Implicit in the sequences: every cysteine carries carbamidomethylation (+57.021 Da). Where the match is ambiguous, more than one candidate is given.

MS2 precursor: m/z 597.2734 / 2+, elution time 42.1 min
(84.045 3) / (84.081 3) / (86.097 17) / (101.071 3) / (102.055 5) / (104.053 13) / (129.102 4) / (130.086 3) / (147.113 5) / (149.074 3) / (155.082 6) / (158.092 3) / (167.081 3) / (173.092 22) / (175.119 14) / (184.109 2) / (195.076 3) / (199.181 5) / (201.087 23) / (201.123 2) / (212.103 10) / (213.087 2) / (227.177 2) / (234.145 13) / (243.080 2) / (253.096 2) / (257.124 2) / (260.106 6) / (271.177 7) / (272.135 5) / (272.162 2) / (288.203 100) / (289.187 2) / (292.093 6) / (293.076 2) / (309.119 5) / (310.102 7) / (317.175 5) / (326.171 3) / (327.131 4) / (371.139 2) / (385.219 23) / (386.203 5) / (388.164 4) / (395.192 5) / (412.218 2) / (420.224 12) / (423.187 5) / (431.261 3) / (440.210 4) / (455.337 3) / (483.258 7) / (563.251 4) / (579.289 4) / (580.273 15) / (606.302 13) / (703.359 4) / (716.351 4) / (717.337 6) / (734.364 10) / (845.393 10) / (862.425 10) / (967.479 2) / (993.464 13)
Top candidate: AEMQQWWSK, almost certain
Modified residues: none
Chemical formula: C54H76N14O15S
Mass error: -1.1 ppm
Backbone bonds with an ion: 7 of 8
Measured neutral mass: 1192.532 Da
Marked peaks:
(84.045 3) "immonium E-H2O" / (84.081 3) "immonium K-NH3" / (86.097 17) "?" / (101.071 3) "immonium Q" / (102.055 5) "immonium E" / (104.053 13) "immonium M" / (129.102 4) "y1-H2O" / (130.086 3) "y1-NH3" / (147.113 5) "y1" / (149.074 3) "?" / (155.082 6) "?" / (158.092 3) "?" / (167.081 3) "?" / (173.092 22) "a2" / (175.119 14) "?" / (184.109 2) "?" / (195.076 3) "?" / (199.181 5) "?" / (201.087 23) "b2" / (201.123 2) "?" / (212.103 10) "?" / (213.087 2) "?" / (227.177 2) "?" / (234.145 13) "y2" / (243.080 2) "?" / (253.096 2) "?" / (257.124 2) "?" / (260.106 6) "?" / (271.177 7) "?" / (272.135 5) "?" / (272.162 2) "?" / (288.203 100) "?" / (289.187 2) "?" / (292.093 6) "?" / (293.076 2) "?" / (309.119 5) "?" / (310.102 7) "?" / (317.175 5) "?" / (326.171 3) "?" / (327.131 4) "?" / (371.139 2) "?" / (385.219 23) "?" / (386.203 5) "?" / (388.164 4) "internal MQQ" / (395.192 5) "?" / (412.218 2) "?" / (420.224 12) "y3" / (423.187 5) "?" / (431.261 3) "?" / (440.210 4) "?" / (455.337 3) "?" / (483.258 7) "?" / (563.251 4) "?" / (579.289 4) "?" / (580.273 15) "?" / (606.302 13) "y4" / (703.359 4) "?" / (716.351 4) "y5-H2O" / (717.337 6) "y5-NH3" / (734.364 10) "y5" / (845.393 10) "y6-NH3" / (862.425 10) "y6" / (967.479 2) "?" / (993.464 13) "y7"

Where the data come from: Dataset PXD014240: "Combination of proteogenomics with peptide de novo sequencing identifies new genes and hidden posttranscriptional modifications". The sample originates from Sordaria macrospora. Recorded for this sample: strain: R19027 (wild type); genotype: wild type; genome: PRJNA391581; material: mycelium; time: 7 days; medium: BMM liquid medium; method: trypsin digestion, pH 8. Digestion was done with trypsin.